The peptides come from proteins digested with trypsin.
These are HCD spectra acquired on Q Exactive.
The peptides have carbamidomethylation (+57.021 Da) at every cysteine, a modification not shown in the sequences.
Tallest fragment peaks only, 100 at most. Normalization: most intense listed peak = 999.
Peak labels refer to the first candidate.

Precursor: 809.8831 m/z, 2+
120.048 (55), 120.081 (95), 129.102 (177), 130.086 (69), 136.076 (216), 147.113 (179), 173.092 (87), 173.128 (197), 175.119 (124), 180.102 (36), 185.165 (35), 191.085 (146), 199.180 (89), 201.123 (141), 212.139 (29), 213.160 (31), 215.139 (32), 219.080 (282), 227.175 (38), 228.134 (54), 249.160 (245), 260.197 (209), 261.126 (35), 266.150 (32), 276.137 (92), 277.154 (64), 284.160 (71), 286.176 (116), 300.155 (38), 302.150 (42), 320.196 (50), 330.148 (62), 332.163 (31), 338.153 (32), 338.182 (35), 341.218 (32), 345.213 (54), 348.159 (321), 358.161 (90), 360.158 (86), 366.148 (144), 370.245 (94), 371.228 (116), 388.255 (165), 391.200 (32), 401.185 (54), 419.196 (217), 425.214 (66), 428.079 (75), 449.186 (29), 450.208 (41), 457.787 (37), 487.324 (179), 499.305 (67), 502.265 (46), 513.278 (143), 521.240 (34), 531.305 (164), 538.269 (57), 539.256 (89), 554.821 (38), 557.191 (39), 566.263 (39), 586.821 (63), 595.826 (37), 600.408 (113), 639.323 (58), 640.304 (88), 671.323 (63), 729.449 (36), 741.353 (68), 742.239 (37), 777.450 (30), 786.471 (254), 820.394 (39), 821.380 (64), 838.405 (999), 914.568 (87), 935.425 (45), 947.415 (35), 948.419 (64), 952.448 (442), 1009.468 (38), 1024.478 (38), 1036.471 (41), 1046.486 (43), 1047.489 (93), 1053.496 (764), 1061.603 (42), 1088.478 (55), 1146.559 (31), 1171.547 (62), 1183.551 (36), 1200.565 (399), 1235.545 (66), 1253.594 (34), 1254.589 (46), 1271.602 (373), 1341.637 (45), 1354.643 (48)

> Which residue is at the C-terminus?
Arginine (R).

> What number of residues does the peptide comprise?
14 residues in total.

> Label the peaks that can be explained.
{"175.119": "y1 +R", "338.182": "y2 +Y", "425.214": "y3 +S", "539.256": "y4 +N", "640.304": "y5 +T", "741.353": "y6 +T", "838.405": "y7 +P", "952.448": "y8 +N", "1053.496": "y9 +T", "1200.565": "y10 +F", "1271.602": "y11 +A", "201.123": "b2 +SL", "348.159": "b3 +M[+15.9949]", "419.196": "b4 +A", "566.263": "b5 +F", "820.394": "y7-H2O", "821.380": "y7-NH3", "935.425": "y8-NH3", "1036.471": "y9-NH3", "1253.594": "y11-H2O", "1354.643": "y12-CH4SO", "284.160": "b3-CH4SO", "330.148": "b3-H2O", "401.185": "b4-H2O", "502.265": "b5-CH4SO", "173.128": "a2", "391.200": "a4", "538.269": "a5", "191.085": "internal M[+15.9949]A-CO", "219.080": "internal M[+15.9949]A", "261.126": "internal LM[+15.9949]", "300.155": "internal PTT", "332.163": "internal LM[+15.9949]A", "366.148": "internal M[+15.9949]AF", "120.081": "imm F", "136.076": "imm Y", "1254.589": "y11-H2O+i"}

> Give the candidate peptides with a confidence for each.
- SLM[+15.9949]AFTNPTTNSYR [confident]
Likely co-fragmented peptide: TALVFGQM[+15.9949]NEPPGSR/2 at m/z 810.40, with b2 173.092, b3 286.176, y5 513.278, y10 1088.478, y11 1235.545